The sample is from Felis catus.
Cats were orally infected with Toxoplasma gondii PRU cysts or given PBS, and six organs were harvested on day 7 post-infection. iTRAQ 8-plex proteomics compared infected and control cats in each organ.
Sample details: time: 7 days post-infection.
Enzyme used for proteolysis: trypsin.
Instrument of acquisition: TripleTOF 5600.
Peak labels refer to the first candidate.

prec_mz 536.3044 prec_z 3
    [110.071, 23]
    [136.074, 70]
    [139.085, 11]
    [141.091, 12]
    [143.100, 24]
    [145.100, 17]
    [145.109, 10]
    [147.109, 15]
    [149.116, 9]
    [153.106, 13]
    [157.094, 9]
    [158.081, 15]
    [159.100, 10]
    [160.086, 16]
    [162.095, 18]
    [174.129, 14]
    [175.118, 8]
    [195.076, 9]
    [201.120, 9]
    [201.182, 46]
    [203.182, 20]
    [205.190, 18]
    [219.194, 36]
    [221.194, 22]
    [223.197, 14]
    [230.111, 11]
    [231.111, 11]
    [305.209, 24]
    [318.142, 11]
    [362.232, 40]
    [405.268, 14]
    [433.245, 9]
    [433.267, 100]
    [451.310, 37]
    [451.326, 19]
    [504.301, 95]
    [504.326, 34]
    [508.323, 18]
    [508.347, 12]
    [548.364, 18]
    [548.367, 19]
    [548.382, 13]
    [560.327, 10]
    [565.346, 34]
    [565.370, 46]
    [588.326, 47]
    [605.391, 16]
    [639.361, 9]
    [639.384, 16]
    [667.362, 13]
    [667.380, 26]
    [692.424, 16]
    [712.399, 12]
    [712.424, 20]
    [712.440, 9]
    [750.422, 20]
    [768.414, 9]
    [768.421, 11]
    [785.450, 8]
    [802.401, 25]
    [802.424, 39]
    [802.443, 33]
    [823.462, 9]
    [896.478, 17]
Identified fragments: b3+ 588.326 | b1+ 362.232 | b5+ 802.424 | y1+ 451.310 | cleaved tag 305.209 | y2+ 548.367 | y3+ 605.391 | y4+ 692.424 | a3+ 560.327
Interpretation: [+304.2054]-GPEVDISGPK[+304.2054] (90%)
PTMs: an iTRAQ 8-plex tag on the N-terminus and an iTRAQ 8-plex tag on K10 | Elemental formula: C57[13C]14H119N17[15N]2O22 | Monoisotopic mass: 1605.9187 Da | Backbone bonds with an ion: 7 of 9 | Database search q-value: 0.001 | Protein match: AHNAK nucleoprotein (AHNAK, A0ABI8ARF9) | Protein positions: 3241-3250 | Precursor neutral mass: 1605.891 Da